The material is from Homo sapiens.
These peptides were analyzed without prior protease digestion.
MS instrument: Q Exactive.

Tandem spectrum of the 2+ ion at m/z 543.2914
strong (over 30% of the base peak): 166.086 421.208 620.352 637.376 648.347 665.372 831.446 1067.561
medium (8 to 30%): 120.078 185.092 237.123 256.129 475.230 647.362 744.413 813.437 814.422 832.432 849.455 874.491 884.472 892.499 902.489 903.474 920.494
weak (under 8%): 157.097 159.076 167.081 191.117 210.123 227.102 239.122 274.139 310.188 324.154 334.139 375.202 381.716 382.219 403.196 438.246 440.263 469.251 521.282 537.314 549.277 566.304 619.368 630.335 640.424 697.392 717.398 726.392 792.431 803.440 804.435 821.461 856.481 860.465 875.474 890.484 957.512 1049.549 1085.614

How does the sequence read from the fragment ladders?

Neutral mass 1084.568 Da (precursor m/z 543.2914, 2+).

Here is the y series, read from the C-terminus and starting from water plus a proton (19.018):
y1 166.086: +147.068 = F
y2 237.123: +71.037 = A
y3 324.154: +87.031 = S
y4 421.208: +97.054 = P
y? 860.465: +439.257 = a gap that this step does not resolve
y? 957.512: +97.047 = P
From the final y ion to the full peptide (MH+): 128.06 = Q

In the b series, reading runs from the N-terminus and begins at a proton (1.007):
b? 382.219: +381.212 = a gap that this step does not resolve
b? 469.251: +87.032 = S
b? 566.304: +97.053 = P
b? 665.372: +99.068 = V
b? 849.455: +184.083 = a gap, perhaps P + S
b? 920.494: +71.039 = A
How far from the last b ion to MH+ minus water? 147.07 = F

Across the two ladders, b 382.219 to the complement of y 860.465: 156.10 = R

Result: QPRSPVPSAF, 1084.567 Da (calculated).

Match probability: 0.99
Fragment matches:
  120.078 immonium F
  157.097 int. SP-CO
  159.076 int. SA
  166.086 y1
  167.081 int. SP-H2O
  185.092 int. SP
  237.123 y2
  256.129 int. PSA
  324.154 y3
  381.716 b7 2+
  382.219 b3
  403.196 y4-H2O
  421.208 y4
  438.246 int. PRSP
  440.263 int. RSPV
  469.251 b4
  537.314 int. PRSPV
  549.277 b5-NH3
  566.304 b5
  637.376 a6
  647.362 b6-H2O
  648.347 b6-NH3
  665.372 b6
  744.413 b7-H2O
  821.461 a8
  831.446 b8-H2O
  832.432 b8-NH3
  849.455 b8
  860.465 y8
  892.499 a9
  902.489 b9-H2O
  903.474 b9-NH3
  920.494 b9
  957.512 y9